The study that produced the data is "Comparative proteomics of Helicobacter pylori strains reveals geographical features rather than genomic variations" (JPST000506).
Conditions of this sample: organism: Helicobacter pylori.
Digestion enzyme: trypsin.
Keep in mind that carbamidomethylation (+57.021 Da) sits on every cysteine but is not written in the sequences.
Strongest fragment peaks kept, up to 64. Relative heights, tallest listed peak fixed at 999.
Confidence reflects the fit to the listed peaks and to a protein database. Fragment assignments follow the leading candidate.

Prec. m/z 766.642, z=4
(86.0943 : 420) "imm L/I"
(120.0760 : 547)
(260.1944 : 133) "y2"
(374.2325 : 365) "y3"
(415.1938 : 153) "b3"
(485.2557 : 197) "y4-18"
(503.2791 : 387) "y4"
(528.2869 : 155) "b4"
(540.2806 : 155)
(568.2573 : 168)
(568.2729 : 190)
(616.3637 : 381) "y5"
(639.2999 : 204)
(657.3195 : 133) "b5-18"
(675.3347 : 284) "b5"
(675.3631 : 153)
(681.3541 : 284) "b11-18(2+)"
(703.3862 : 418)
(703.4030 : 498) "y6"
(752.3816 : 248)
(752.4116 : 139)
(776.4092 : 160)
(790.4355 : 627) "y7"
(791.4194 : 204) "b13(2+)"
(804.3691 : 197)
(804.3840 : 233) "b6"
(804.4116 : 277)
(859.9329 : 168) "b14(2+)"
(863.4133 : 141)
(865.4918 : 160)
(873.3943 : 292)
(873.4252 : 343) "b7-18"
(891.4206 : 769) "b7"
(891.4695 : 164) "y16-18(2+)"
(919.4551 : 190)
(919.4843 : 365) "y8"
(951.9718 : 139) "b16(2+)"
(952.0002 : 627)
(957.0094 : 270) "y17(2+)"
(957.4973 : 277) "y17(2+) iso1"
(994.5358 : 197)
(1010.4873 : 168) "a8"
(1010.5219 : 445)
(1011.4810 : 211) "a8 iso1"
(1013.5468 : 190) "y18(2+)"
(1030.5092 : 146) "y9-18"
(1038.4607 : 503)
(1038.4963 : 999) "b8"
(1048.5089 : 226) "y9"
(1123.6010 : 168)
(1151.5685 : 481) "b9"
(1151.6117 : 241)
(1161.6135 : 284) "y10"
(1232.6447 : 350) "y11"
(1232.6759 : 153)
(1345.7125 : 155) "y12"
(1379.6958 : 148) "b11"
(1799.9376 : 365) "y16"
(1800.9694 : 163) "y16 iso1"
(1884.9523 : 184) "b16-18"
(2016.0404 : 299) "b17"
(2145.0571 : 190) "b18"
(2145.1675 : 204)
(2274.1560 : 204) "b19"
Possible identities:
1. ERELFESFLLDTTHLALEESSLENLK, 0.99
Formula: C136H215N33O47
Intensity explained: 65%
Bond coverage: 21 of 25
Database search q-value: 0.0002
Source protein: Ribosomal protein L11 methyltransferase (prmA, Q9ZM65)
Residues: 16-41
Residues the ladder does not order: E1-E3, L25-K26